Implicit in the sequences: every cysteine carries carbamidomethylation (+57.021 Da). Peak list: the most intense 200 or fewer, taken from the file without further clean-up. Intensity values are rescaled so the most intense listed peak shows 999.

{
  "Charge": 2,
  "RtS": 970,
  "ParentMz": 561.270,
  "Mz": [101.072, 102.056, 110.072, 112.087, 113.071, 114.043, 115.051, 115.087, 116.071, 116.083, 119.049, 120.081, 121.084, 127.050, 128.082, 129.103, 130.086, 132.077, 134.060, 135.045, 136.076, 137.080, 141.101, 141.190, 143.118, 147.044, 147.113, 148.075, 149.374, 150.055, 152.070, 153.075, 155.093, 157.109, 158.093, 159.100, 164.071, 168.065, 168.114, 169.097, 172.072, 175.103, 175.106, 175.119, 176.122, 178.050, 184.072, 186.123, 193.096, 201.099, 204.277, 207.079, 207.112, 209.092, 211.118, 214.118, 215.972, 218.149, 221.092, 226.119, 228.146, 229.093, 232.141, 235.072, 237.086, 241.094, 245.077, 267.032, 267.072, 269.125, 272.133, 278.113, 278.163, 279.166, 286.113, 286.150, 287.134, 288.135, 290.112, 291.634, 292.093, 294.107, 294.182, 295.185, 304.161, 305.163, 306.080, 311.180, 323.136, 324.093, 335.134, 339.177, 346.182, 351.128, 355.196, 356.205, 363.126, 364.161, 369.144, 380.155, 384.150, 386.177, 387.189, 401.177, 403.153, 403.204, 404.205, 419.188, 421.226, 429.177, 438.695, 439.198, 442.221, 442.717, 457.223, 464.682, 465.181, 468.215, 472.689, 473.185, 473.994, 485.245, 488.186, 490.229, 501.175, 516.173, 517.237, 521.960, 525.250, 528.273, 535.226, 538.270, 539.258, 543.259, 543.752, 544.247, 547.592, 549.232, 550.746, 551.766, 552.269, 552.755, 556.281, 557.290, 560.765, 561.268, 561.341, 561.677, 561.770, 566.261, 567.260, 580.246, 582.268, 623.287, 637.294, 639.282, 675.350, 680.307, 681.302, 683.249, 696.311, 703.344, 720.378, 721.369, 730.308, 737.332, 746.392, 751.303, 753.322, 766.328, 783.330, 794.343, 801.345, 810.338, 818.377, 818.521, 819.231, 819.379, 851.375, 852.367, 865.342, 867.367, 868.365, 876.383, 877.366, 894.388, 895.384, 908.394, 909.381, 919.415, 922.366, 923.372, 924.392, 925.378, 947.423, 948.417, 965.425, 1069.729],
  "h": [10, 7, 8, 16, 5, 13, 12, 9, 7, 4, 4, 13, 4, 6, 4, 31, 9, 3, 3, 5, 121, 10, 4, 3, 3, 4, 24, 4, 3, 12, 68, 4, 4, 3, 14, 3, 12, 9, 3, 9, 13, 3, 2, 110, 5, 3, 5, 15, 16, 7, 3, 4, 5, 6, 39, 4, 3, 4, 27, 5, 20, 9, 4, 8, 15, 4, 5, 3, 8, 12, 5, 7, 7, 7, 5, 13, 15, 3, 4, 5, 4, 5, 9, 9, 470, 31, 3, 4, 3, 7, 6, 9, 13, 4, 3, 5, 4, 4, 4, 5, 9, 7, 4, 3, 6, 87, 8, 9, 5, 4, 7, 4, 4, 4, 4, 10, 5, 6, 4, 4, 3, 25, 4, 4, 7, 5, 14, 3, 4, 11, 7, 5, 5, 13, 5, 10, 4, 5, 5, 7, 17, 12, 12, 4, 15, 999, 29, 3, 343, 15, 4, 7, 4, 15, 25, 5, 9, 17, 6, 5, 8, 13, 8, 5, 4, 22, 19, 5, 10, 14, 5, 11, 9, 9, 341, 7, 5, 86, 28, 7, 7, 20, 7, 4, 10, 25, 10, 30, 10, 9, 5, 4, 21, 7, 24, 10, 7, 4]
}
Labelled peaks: y(1) +R = 175.12 | y(2) +E = 304.16 | y(3) +D = 419.19 | y(4) +F = 566.26 | y(5) +A = 637.29 | y(6) +E = 766.33 | y(7) +Q = 894.39 | b(2) +AR = 228.15 | b(3) +Q = 356.21 | b(4) +E = 485.25 | b(5) +A = 556.28 | b(6) +F = 703.34 | b(7) +D = 818.38 | b(8) +E = 947.42 | y(1)-18 = 157.11 | y(1)-17 = 158.09 | y(2)-18 = 286.15 | y(2)-17 = 287.13 | y(3)-18 = 401.18 | y(4)-17 = 549.23 | y(7)-18 = 876.38 | y(7)-17 = 877.37 | y(7)-18^2+ = 438.70 | y(8)-17^2+ = 517.24 | b(2)-17 = 211.12 | b(3)-17 = 339.18 | b(4)-17 = 468.22 | b(5)-18 = 538.27 | b(5)-17 = 539.26 | b(7)-17 = 801.35 | precursor-18^2+ = 552.27 | precursor-17^2+ = 552.76 | precursor^2+ = 561.27 | int DE = 245.08 | Imm-Q = 101.07 | Imm-E = 102.06 | Imm-R-17 = 112.09 | Imm-F = 120.08 | Imm-F iso1 = 121.08 | y(1) iso1 = 176.12 | y(2)-17 iso1 = 288.14 | y(2) iso1 = 305.16 | y(7)-18^2+ iso1 = 439.20 | precursor^2+ iso1 = 561.77 | y(4) iso1 = 567.26 | b(7) iso1 = 819.38 | y(7) iso1 = 895.38
Assignment: ARQEAFDER
Certainty: 0.99
PTMs: none
Formula: C46H72N16O17
Protein: Proton pump-interactor 1 (AXG93_4280s1100, A0A176WN40)
Residues: 389-397
Stretches of unproven order: A1-R2

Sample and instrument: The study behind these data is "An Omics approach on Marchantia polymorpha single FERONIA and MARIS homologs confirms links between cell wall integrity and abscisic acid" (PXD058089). The sample analysed here came from Marchantia polymorpha. The sample: run type: fraction series; material: thallus with rhizoids; pooled conditions: Tak-1, Tak-2, Mpfer-1, Mpmri-1; extract: strong cation exchange fractionation; fraction: SCX fraction 8. Protease used: trypsin. Fragmentation by HCD; spectra measured on Q Exactive Plus.